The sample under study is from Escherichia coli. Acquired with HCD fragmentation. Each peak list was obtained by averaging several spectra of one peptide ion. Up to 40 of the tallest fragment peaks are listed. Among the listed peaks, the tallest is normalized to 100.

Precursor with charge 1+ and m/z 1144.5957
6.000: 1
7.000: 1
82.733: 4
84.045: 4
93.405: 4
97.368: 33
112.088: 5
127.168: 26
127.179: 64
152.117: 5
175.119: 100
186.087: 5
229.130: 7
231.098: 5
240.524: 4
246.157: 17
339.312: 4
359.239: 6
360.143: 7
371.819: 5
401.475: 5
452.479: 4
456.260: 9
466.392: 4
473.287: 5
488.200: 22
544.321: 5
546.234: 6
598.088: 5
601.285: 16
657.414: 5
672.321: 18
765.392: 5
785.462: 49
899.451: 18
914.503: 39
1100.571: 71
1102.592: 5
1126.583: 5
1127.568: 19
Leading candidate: TEEQLANIAR
Posterior probability: 0.99
Lower-ranked matches: none
Backbone bonds with an ion: 8 of 9 | From protein: Transketolase 1 (tktA, P27302) | Taxon: Escherichia coli | Residues whose order the peaks leave open: T1-E2
Identified fragments: Imm-E-18 84.045, Imm-R-17 112.088, y1 175.119, int. AN 186.087, b2 231.098, y2 246.157, y3 359.239, b3 360.143, y4 473.287, b4 488.200, y5 544.321, b5 601.285, y6 657.414, b6 672.321, y7 785.462, b8 899.451, y8 914.503, p-18 1126.583, p-17 1127.568